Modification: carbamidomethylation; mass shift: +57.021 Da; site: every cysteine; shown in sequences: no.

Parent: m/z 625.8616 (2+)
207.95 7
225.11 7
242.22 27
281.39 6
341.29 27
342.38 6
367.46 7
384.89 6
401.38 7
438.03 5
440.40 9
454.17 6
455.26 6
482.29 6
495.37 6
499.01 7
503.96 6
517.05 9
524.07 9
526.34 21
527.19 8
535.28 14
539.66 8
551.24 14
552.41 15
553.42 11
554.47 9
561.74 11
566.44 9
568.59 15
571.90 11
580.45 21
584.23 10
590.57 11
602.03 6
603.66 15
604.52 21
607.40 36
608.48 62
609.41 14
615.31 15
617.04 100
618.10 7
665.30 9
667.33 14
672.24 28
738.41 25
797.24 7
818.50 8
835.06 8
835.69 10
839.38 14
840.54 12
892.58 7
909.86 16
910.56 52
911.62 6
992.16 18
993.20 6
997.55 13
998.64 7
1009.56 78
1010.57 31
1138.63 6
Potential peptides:
  LQVATAVQWTK(+6)	99%
Molecular formula: C51[13C]6H93N15O16; Share of listed intensity explained: 46%; Taxon: Mus musculus
What each peak is: 225.11 is b_2-17; 242.22 is b_2; 341.29 is b_3; 440.40 is y_3; 495.37 is b_5-18; 551.24 is y_4-17; 566.44 is b_6-18; 584.23 is b_6; 617.04 is prec-18(2+); 665.30 is b_7-18; 667.33 is y_5; 738.41 is y_6; 839.38 is y_7; 892.58 is y_8-18; 910.56 is y_8; 911.62 is y_8 13C; 997.55 is b_9; 998.64 is b_9 13C; 1009.56 is y_9; 1010.57 is y_9 13C

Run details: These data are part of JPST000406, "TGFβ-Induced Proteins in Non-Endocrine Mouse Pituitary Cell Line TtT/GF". The sample was obtained from Mus musculus. Sample details: strain: TtT/GF; material: cultured cells; silac mix: vehicle (light) and TGFβ (heavy); fraction: fraction 23. Protein cleavage by trypsin. Instrument | LTQ Orbitrap. Fragment m/z values are accurate only to about 0.5.